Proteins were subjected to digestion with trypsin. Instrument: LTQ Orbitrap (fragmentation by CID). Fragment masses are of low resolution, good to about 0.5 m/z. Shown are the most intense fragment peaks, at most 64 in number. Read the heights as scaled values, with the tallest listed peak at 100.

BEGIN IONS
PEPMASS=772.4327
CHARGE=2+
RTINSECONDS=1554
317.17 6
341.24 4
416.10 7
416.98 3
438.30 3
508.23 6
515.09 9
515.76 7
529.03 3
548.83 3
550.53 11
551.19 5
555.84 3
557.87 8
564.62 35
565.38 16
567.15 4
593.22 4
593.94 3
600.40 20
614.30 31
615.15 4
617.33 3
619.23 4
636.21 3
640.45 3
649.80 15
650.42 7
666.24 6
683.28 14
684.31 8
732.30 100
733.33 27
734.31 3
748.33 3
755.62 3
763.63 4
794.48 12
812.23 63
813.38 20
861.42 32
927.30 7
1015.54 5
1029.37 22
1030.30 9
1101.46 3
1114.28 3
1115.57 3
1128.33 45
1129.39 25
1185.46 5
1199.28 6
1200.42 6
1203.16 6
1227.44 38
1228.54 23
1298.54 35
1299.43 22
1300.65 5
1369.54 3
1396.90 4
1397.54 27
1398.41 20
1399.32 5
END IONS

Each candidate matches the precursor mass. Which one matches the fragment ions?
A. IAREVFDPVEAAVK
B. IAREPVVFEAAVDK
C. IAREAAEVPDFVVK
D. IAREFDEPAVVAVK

D.

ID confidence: firm
Fragment ions: 732.30: b6, 812.23: y8, 1128.33: b10, 1227.44: b11, 564.62: b10^2+, 1298.54: b12, 861.42: b7, 614.30: b11^2+, 733.33: b6 13C, 1397.54: b13, 1129.39: b10 13C, 1228.54: b11 13C, 1029.37: b9, 1299.43: b12 13C, 1398.41: b13 13C, 813.38: y8 13C, 649.80: b12^2+, 683.28: y7, 1030.30: b9 13C, 515.09: y5, 684.31: y7 13C, 927.30: y9, 416.10: y4, 317.17: y3, 666.24: y7-NH3, 1185.46: y11-H2O, 341.24: b3, 617.33: b5, 1369.54: a13, 416.98: y4 13C